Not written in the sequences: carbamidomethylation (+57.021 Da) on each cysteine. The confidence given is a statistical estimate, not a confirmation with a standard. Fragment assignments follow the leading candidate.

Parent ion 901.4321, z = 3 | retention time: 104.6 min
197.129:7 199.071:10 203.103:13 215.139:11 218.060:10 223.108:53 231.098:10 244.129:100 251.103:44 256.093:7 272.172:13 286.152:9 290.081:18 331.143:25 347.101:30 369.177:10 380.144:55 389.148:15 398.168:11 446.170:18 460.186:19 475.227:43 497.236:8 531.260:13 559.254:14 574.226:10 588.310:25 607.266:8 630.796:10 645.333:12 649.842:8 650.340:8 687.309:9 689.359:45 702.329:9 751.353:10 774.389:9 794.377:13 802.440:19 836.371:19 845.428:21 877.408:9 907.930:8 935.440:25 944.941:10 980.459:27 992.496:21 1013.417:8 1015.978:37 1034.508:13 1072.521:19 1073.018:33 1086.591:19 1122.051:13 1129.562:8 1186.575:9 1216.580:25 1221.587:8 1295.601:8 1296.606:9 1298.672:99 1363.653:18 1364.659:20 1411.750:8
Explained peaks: {"y(2)": 272.172, "b(3)": 331.143, "internal GCE": 347.101, "internal CEV": 389.148, "internal GCEV": 446.170, "b(4)": 460.186, "a(5)": 531.260, "b(5)": 559.254, "y(5)": 588.310, "y(6)": 774.389, "y(13)++": 794.377, "y(7)": 845.428, "y(16)++": 944.941, "y(17)++": 980.459, "y(8)": 992.496, "y(18)++": 1015.978, "y(19)++": 1072.521, "y(19)++ 13C": 1073.018, "y(20)++": 1122.051, "y(9)": 1129.562, "y(21)++": 1186.575, "y(10)": 1216.580, "y(11)": 1363.653, "y(11) 13C": 1364.659}
Call: IGCEVIAASVDSHFSHFAWTNTPR - near certain, 99%
Chemical formula: C120H176N34O36S
Monoisotopic mass: 2701.2707 Da
Backbone bonds with an ion: 15 of 23
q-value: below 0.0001
Neutral mass: 2701.274 Da

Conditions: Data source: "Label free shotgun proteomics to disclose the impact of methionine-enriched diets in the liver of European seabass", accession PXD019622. The sample analysed here came from Dicentrarchus labrax. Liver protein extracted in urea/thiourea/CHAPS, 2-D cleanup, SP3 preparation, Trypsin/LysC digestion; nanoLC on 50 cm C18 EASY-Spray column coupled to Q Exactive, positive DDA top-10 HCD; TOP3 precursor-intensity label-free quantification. Conditions of this sample: material: liver; time: 85 days of feeding. Protease for the digest: trypsin. Acquired on Q Exactive.